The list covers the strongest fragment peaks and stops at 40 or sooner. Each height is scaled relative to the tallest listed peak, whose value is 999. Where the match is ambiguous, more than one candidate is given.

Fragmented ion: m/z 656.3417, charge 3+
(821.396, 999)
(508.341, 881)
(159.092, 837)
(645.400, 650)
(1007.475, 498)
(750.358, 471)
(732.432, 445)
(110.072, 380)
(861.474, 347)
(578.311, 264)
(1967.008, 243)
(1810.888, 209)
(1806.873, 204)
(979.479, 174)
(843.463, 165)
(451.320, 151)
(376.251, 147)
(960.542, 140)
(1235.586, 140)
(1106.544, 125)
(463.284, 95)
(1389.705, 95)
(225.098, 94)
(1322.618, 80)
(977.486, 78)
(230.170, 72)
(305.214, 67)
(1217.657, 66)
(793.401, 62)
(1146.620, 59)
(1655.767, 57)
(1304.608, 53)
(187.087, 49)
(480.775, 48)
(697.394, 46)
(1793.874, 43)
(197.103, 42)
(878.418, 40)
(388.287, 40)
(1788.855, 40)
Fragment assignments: 451.320: y1, 508.341: y2, 645.400: y3, 732.432: y4, 861.474: y5, 960.542: y6, 480.775: y6^2, 1146.620: y7, 1217.657: y8, 1389.705: y10, 376.251: b1, 463.284: b2, 578.311: b3, 750.358: b5, 821.396: b6, 1007.475: b7, 1106.544: b8, 1235.586: b9, 1322.618: b10, 843.463: y5-H2O, 1304.608: b10-H2O, 793.401: a6, 979.479: a7, 1967.008: parent, 197.103: int. SH-CO, 225.098: int. SH, 110.072: imm(H), 159.092: imm(W), 305.214: cleaved tag
Candidates, best first:
  [+304.2071]-ASN[+0.9840]GDAWVESHGK[+304.2071]: almost certain
Modifications: a TMTpro tag on the N-terminus, deamidation on N3 and a TMTpro tag on K13; Chemical formula: C73[13C]14H133N19[15N]4O28; Theoretical neutral mass: 1966.0041 Da; Matched intensity: 90%; Bonds covered: 11 of 12; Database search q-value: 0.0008; Order taken from the database: G4-D5

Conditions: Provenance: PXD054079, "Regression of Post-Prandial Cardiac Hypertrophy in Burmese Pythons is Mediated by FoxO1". Origin (species): Python bivittatus. The study asks how post-prandial cardiac hypertrophy in Burmese pythons regresses during fasting after a meal. Python ventricular tissue from several feeding timepoints (2 pythons per timepoint, 2 preparations per ventricle) was profiled by TMT-based proteomics alongside transcriptomics, and FoxO1 function was tested in cultured cardiomyocytes treated with post-fed python plasma. Proteolytic enzyme: trypsin. Source instrument: Q Exactive HF-X. Peaks come from MaxQuant's processed lists, in which most multiply charged fragments are given as 1+.